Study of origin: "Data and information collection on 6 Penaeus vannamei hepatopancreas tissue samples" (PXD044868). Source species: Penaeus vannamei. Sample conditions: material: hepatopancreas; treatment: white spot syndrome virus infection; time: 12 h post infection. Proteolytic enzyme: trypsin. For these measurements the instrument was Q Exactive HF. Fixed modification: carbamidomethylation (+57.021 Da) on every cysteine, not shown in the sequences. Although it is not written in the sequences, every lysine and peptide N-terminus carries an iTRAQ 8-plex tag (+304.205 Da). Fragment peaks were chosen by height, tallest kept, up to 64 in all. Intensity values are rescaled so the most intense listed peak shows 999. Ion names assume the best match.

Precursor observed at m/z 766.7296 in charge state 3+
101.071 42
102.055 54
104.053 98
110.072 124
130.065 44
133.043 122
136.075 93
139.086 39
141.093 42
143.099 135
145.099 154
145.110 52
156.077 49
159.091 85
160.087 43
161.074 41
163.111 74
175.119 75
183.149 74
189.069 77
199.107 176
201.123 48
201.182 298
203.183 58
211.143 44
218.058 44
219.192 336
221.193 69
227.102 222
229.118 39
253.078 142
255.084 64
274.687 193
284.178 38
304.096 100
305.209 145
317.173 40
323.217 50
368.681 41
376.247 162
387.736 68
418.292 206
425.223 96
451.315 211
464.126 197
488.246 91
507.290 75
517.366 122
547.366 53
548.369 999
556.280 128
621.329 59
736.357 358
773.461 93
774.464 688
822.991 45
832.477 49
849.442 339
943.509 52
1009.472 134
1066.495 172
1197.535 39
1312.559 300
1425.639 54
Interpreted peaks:
548.369,y2
774.464,y4
736.357,b4
849.442,b5
1312.559,b9
227.102,int. PE
451.315,y1
464.126,int. CGMD
274.687,y2²⁺
199.107,int. PE-CO
1066.495,b7
376.247,b1
305.209,whole tag
1009.472,b6
133.043,imm(C(cam))
304.096,int. GMD
104.053,imm(M)
189.069,int. GM
507.290,b2
387.736,y4²⁺
621.329,b3
102.055,imm(E)
1425.639,b10
201.123,int. DL-CO
218.058,int. CG
161.074,int. GM-CO
1197.535,b8
229.118,int. DL
Assignment: AMNDLCGMDLVPEPK, probability 0.99
Mods: only the fixed ones; Mass error: -0.4 ppm; Bonds covered: 13 of 14; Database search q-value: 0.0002; Stretches of unproven order: P12-E13